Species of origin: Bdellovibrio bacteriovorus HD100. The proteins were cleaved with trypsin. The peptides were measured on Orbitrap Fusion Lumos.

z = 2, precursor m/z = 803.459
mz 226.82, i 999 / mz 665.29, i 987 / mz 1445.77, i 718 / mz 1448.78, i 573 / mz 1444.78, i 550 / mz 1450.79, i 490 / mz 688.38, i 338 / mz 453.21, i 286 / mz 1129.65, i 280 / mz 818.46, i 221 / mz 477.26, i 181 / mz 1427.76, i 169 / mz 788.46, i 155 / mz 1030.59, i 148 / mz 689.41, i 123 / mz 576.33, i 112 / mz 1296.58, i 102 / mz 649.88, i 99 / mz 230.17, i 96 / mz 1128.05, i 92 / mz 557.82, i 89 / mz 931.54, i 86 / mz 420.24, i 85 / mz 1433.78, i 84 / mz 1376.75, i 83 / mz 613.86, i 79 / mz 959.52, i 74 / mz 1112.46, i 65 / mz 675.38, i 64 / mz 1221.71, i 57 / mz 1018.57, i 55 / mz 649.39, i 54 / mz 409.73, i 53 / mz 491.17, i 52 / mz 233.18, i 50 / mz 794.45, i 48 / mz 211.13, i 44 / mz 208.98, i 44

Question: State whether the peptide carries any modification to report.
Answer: Yes, it has a TMTpro tag on the N-terminus.

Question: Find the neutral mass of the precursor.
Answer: 1604.903 Da, which is the difference m/z − 1.00728 multiplied by 2.

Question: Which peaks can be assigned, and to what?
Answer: 675.38 -> y6; 788.46 -> y7; 1030.59 -> y9; 1129.65 -> y10; 477.26 -> b2; 576.33 -> b3; 689.41 -> b4; 818.46 -> b5; 931.54 -> b6; 1018.57 -> b7; 794.45 -> p-H2O(2+)

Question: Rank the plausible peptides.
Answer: (+304.21)-GDVLEISTLAQR
Probability correct: 0.99
Close rivals: none